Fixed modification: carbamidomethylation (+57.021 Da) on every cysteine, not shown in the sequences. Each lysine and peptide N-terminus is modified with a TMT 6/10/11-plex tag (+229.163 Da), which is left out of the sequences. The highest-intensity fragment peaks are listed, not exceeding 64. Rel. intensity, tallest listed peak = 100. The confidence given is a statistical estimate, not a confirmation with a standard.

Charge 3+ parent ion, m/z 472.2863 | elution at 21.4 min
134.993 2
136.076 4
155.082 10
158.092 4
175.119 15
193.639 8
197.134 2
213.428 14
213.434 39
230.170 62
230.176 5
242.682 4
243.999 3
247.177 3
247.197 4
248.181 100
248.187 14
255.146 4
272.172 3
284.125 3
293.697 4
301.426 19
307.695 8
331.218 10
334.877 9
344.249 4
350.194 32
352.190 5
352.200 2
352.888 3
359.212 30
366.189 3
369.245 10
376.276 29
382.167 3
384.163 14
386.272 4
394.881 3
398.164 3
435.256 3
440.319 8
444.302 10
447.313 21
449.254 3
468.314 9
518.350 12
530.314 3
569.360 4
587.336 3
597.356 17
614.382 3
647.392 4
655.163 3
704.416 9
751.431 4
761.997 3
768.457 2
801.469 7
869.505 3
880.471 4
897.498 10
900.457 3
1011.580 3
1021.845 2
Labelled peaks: 376.276 -> y1; 447.313 -> y2; 518.350 -> y3; 647.392 -> y4; 704.416 -> y5; 801.469 -> y6; 386.272 -> b1; 193.639 -> b1²⁺; 614.382 -> b3; 307.695 -> b3²⁺; 768.457 -> b5; 897.498 -> b6; 449.254 -> b6²⁺; 468.314 -> b2-NH3; 597.356 -> b3-NH3; 751.431 -> b5-NH3; 880.471 -> b6-NH3; 869.505 -> a6; 284.125 -> int(EPG); 230.170 -> intact tag
Matches:
#1 RVEPGEAAK (99%)
Mods: only the fixed ones
Monoisotopic mass: 1413.8346 Da
Precursor error: +1.8 ppm
Matched intensity: 34%
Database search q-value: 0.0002
Protein match: UPF0690 protein C1orf52 homolog (Q9CWU4)
Position in protein: 169-177
Protein's organism: Mus musculus
Measured neutral mass: 1413.837 Da
Order not shown by the fragments: V2-E3

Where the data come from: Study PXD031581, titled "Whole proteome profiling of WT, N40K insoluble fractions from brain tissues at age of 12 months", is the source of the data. Sample source (organism): Mus musculus. The sample: run type: fraction series; material: hippocampus; time: 12 months of age; extract: RIPA-insoluble fraction (8 M urea, 2% SDS); tmt mix: wild type and N40K transgenic; fraction: 35. Cleavage enzyme: trypsin. Instrument: Q Exactive HF (fragmentation by HCD).